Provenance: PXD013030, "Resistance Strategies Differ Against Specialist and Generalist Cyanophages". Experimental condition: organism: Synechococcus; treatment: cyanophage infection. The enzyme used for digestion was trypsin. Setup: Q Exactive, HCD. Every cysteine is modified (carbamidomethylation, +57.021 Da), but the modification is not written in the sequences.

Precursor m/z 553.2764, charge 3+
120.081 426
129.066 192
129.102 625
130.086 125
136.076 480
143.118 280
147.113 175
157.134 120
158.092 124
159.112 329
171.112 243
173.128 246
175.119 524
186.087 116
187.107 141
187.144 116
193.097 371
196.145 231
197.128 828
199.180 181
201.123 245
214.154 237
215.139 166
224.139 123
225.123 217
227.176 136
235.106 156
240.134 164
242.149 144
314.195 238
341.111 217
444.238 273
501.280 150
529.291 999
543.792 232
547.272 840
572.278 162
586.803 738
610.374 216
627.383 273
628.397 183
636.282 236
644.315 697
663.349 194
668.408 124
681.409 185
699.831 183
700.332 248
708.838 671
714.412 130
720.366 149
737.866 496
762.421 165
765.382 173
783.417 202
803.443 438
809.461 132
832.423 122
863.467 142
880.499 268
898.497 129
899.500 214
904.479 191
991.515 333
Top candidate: QLEDN(deam)GIQADRLER - firm, 99%
Modified residues: deamidation on N5 | Calculated mass: 1656.8067 Da | Precursor mass error: +0.4 ppm | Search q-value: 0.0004 | Neutral mass: 1656.807 Da
Fragment annotation: 175.119 = y1 +R | 444.238 = y7^2 | 529.291 = y9^2 +GI | 586.803 = y10^2 +N(deam) | 644.315 = y11^2 +D | 708.838 = y12^2 +E | 765.382 = y13^2 +L | 242.149 = b2 +QL | 158.092 = y1-17 | 699.831 = y12-18^2 | 700.332 = y12-17^2 | 224.139 = b2-18 | 225.123 = b2-17 | 214.154 = a2 | 547.272 = p-18^3